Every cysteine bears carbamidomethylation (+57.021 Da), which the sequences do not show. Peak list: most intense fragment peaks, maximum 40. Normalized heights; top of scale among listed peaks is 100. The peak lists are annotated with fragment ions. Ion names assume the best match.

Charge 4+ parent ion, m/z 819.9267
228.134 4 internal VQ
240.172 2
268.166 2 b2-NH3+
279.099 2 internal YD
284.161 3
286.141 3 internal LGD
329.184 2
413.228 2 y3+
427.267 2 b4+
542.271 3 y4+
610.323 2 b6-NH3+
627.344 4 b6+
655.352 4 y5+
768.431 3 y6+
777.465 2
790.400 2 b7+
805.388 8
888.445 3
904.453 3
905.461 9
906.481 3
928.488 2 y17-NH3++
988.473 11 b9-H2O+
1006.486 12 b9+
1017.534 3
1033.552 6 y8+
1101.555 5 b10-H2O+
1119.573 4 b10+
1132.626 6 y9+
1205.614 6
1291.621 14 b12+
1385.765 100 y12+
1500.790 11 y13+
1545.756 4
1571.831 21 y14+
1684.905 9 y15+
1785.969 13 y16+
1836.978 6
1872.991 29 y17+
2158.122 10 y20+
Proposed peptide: [Carbamyl]-KIAAAEYDTLGDISTLADPGVVQHLIETHR
Match probability: 85%
Calculated monoisotopic mass: 3275.6786 Da
Intensity explained: 85%
Bond coverage: 18 of 29
Organism: Pseudomonas aeruginosa
Observed mass: 3275.678 Da
Residues whose order the peaks leave open: K1-A4, A5-E6, D8-T9, G11-D12, P19-V21, Q23-H24, T28-R30

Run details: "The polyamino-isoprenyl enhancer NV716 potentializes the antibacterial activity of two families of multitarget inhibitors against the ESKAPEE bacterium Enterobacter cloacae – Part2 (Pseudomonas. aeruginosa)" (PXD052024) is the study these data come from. The sample was prepared from Pseudomonas aeruginosa BWHPSA046. Lysate (1 mg/mL) incubated with CyC32yne 200 µM or DMSO overnight; click reaction with desthiobiotin-PEG3-azide; acetone precipitation; streptavidin enrichment; in-gel trypsin digestion; nanoLC-MS/MS on Q Exactive Plus (HCD). The sample was digested using trypsin. Mass spectrometer: Q Exactive Plus. Fragment m/z values are singly charged equivalents where a charge could be assigned, and as recorded otherwise.